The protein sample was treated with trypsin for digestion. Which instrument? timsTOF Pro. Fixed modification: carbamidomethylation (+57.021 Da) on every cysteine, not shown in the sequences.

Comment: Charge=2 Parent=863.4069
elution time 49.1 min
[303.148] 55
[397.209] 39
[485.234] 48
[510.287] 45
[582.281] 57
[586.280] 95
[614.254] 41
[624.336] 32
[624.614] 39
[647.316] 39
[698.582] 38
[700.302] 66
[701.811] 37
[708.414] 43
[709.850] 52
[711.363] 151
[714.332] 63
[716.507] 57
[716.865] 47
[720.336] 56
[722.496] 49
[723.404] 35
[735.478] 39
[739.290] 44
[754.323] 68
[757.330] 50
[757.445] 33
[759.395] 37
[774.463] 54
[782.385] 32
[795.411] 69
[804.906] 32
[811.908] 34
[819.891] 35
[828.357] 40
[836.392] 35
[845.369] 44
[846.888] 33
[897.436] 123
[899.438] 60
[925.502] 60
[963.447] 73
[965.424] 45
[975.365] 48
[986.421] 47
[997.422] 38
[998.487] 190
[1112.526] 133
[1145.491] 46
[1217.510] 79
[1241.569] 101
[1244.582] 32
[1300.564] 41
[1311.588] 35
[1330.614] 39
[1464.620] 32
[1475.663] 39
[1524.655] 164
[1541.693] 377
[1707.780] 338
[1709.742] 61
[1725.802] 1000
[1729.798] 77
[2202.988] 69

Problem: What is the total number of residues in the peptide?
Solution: 15 residues long.

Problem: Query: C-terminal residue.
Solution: Lysine, i.e. K.

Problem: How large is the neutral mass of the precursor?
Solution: That works out to 1724.799 Da: (m/z − 1.00728) × 2.

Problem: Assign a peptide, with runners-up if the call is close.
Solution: AIDGQENTWSNIYSK
Certainty: confident

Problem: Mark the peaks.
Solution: y3 (397.21), b5 (485.23), y4 (510.29), y5 (624.34), y6 (711.36), y7 (897.44), b9-H2O (997.42), y8 (998.49), y9 (1112.53), y10 (1241.57), b12-H2O (1311.59), b13-NH3 (1475.66), y13-NH3 (1524.66), y13 (1541.69), precursor (1725.80)

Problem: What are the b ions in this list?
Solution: b5.

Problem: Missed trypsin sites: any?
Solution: None were missed.